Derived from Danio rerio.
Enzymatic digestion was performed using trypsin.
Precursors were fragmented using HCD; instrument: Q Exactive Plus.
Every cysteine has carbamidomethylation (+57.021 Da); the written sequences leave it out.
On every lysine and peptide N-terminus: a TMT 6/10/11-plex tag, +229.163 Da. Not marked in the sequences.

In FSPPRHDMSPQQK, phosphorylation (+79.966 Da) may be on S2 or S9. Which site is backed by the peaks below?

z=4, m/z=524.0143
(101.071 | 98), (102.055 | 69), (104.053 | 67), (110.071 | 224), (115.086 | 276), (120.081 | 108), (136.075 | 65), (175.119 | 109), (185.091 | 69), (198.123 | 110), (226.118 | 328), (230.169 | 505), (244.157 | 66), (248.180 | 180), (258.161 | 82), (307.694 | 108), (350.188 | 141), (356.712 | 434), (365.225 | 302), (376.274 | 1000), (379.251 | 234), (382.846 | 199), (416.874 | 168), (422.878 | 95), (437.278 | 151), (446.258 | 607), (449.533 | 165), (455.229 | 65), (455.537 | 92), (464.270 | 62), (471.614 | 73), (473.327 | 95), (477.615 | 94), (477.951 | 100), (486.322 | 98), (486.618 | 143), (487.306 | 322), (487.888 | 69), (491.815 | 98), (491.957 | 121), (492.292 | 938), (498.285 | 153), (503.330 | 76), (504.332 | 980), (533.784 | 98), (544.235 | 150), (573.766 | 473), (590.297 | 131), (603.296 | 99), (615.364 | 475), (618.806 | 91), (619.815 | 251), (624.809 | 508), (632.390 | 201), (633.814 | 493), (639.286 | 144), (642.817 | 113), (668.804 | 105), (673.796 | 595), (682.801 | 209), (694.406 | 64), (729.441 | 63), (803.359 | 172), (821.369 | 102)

Agreement with b7^3+ at 382.846, b2 at 544.235 and b7^2+ at 573.766 is found for S2 but not for S9. S2 is the site: FS[+79.9663]PPRHDMSPQQK.

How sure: high
Fragment ions: 376.274 y1, 504.332 y2, 632.390 y3, 729.441 y4, 365.225 y4^2+, 544.235 b2, 573.766 b7^2+, 382.846 b7^3+, 639.286 b8^2+, 682.801 b9^2+, 455.537 b9^3+, 487.888 b10^3+, 486.322 y2-H2O, 487.306 y2-NH3, 244.157 y2-NH3^2+, 615.364 y3-NH3, 356.712 y4-NH3^2+, 446.258 b2-H3PO4, 590.297 b8-H3PO4^2+, 633.814 b9-H3PO4^2+, 673.796 b9-H2O^2+, 185.091 internal SP, 198.123 internal PQ-CO, 226.118 internal PQ, 603.296 internal PPRHD, 101.071 imm. Q, 104.053 imm. M, 110.071 imm. H, 120.081 imm. F, 230.169 tag ion